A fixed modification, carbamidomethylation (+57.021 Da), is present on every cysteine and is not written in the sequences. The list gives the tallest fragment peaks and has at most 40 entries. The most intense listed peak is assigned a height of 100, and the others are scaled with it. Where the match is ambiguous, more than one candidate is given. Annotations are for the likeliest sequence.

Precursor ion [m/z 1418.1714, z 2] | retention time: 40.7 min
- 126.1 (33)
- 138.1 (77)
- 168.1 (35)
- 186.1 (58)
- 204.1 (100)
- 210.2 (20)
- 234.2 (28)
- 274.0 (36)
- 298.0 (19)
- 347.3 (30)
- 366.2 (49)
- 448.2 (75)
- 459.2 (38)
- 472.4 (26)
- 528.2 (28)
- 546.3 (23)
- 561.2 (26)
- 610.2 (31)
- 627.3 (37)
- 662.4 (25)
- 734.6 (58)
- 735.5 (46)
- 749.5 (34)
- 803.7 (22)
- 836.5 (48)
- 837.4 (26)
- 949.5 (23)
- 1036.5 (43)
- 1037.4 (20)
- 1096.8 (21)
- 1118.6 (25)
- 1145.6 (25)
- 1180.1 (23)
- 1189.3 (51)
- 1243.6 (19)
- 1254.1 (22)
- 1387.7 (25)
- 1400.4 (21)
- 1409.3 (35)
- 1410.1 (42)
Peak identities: 234.2 [y2]; 347.3 [y3]; 448.2 [y4]; 561.2 [y5]; 662.4 [y6]; 749.5 [y7]; 836.5 [y8]; 949.5 [y9]; 1036.5 [y10]; 1387.7 [y13]; 1145.6 [y21++]; 1189.3 [y22++]; 459.2 [b4]; 546.3 [b5]; 1118.6 [b10]; 1180.1 [y22-H2O++]; 528.2 [b5-H2O]; 627.3 [b6-H2O]; 1409.3 [precursor-H2O++]; 1410.1 [precursor-NH3++]; 837.4 [y8 M+1]; 1037.4 [y10 M+1]
Putative peptide: NSQESVTEQDSKDSTYSLSSTLTLSK
ID confidence: almost certain, 99%
Formula: C116H191N31O51
Theoretical neutral mass: 2834.3305 Da
Precursor error: -0.8 ppm
Matched intensity: 51%
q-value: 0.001
Peptide ends: one end was not made by the enzyme

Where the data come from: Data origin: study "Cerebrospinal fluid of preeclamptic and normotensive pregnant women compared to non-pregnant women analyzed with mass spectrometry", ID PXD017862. Sample organism: Homo sapiens. Conditions of this sample: material: cerebrospinal fluid; clinical group: non-pregnant. The peptides result from digestion with trypsin. For these measurements the instrument was Orbitrap Fusion Lumos and fragmentation was done by HCD. The fragment scans are low resolution (about ±0.5 m/z).